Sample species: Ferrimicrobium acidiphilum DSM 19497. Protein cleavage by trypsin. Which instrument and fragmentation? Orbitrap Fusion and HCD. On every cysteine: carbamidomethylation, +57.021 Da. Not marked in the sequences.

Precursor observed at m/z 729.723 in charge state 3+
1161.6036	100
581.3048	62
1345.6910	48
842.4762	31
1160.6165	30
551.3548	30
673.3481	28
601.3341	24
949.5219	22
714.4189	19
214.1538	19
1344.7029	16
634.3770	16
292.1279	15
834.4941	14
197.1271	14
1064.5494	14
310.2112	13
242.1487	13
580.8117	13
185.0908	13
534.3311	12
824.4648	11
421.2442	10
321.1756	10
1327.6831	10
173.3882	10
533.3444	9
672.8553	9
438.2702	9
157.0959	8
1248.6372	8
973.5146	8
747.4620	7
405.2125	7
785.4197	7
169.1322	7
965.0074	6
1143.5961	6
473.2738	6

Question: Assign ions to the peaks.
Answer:
321.1756 y3
634.3770 y6
747.4620 y7
834.4941 y8
949.5219 y9
1064.5494 y10
1161.6036 y11
581.3048 y11²⁺
1248.6372 y12
1345.6910 y13
673.3481 y13²⁺
973.5146 y18²⁺
242.1487 b2
438.2702 b4
551.3548 b5
714.4189 b6
842.4762 b7
1143.5961 y11-H2O
1327.6831 y13-H2O
965.0074 y18-NH3²⁺
421.2442 b4-NH3
533.3444 b5-H2O
534.3311 b5-NH3
824.4648 b7-H2O
214.1538 a2
157.0959 int PS-CO
169.1322 int PV-CO
185.0908 int PS
197.1271 int PV
292.1279 int YQ
310.2112 int LPV
405.2125 int IYQ
473.2738 int PVIY
601.3341 int PVIYQ

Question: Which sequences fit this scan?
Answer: QLPVIYQPSPDN(+0.98)SISLISSK, probability 0.99

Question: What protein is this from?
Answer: Periplasmic oligopeptide-binding protein (oppA, A0A0D8FXN5), residues 586 to 605.

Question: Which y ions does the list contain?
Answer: y3, y6, y7, y8, y9, y10, y11, y12, y13 and y18.

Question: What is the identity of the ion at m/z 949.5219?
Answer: Ion y9 is the peak at m/z 949.5219: the last 9 residues (NSISLISSK), charge 1+.